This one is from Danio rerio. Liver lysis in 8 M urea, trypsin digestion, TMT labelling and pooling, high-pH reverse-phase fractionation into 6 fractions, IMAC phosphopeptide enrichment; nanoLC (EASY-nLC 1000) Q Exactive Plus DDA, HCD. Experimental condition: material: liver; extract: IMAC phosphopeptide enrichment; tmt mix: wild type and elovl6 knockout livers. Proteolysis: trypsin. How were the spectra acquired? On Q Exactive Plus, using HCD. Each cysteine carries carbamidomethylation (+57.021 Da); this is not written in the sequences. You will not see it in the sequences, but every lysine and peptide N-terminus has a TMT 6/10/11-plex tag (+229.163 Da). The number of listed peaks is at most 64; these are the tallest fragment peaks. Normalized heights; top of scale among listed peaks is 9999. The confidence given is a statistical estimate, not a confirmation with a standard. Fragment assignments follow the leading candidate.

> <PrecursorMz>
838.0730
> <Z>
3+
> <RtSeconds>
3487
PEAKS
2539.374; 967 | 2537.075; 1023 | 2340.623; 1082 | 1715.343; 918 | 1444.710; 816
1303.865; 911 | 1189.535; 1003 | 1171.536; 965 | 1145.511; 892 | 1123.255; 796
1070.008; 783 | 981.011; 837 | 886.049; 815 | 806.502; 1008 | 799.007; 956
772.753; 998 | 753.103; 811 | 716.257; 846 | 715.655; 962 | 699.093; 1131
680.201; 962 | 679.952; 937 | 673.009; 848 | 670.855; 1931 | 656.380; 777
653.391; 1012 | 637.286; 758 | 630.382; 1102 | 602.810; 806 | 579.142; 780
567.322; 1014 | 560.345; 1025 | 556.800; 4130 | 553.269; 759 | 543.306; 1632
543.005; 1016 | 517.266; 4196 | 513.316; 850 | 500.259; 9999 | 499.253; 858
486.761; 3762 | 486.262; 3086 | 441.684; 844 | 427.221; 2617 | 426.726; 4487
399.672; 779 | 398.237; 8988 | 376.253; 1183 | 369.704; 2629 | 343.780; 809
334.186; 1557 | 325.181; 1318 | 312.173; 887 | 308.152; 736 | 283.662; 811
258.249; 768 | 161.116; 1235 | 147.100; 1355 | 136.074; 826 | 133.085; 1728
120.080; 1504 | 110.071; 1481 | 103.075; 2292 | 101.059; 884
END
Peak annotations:
y5	517.266
b4++	283.662
b5++ +T	334.186
b6++ +A	369.704
b7++ +N	426.726
b8++ +F	500.259
b9++ +L	556.800
b11++ +LN(+0.98)	670.855
y5-H2O	499.253
y13-H3PO4	1189.535
b5-H2O++	325.181
imm H	110.071
imm F	120.080
Leading candidate: GAAHTANFLLN(+0.98)AS(+79.97)GGTTTPASSR
Estimated probability: 35%